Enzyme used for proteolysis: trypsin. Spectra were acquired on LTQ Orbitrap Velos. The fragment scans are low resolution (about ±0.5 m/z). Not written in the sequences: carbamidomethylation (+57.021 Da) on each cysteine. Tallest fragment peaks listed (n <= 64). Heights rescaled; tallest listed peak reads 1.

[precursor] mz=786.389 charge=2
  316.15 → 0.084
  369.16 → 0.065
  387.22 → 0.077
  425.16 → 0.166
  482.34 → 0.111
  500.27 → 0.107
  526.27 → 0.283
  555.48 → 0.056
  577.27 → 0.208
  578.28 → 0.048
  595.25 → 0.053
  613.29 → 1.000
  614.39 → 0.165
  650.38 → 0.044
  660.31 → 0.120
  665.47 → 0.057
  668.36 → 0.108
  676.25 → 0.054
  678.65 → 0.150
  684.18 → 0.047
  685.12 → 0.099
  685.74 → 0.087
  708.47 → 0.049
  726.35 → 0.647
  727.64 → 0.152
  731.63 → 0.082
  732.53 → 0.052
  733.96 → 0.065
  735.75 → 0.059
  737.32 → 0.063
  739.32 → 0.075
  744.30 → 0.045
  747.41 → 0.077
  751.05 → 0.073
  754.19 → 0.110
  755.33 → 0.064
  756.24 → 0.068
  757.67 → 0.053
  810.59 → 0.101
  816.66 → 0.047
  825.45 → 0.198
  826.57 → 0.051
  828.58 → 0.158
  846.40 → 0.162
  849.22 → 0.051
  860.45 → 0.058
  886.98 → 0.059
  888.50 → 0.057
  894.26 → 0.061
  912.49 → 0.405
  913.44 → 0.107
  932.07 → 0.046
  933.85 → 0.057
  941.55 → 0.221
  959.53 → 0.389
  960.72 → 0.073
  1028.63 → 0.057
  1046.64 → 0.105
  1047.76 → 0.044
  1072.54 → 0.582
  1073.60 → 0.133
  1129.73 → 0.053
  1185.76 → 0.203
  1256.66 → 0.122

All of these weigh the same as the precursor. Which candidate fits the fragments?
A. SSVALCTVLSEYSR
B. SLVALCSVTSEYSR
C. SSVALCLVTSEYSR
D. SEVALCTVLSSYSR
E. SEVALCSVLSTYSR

E fits best. Match counts for b and y ions: 3 for A, 2 for B, 3 for C, 11 for D and 18 for E.

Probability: 0.99
Fragment matches:
  425.16 y3
  526.27 y4
  613.29 y5
  726.35 y6
  825.45 y7
  912.49 y8
  1072.54 y9
  1185.76 y10
  1256.66 y11
  678.65 y12^2+
  316.15 b3
  387.22 b4
  500.27 b5
  660.31 b6
  747.41 b7
  846.40 b8
  959.53 b9
  1046.64 b10
  595.25 y5-H2O
  708.47 y6-H2O
  369.16 b4-H2O
  482.34 b5-H2O
  941.55 b9-H2O
  1028.63 b10-H2O
  614.39 y5 13C
  826.57 y7 13C
  913.44 y8 13C
  960.72 b9 13C
  1047.76 b10 13C
  1073.60 y9 13C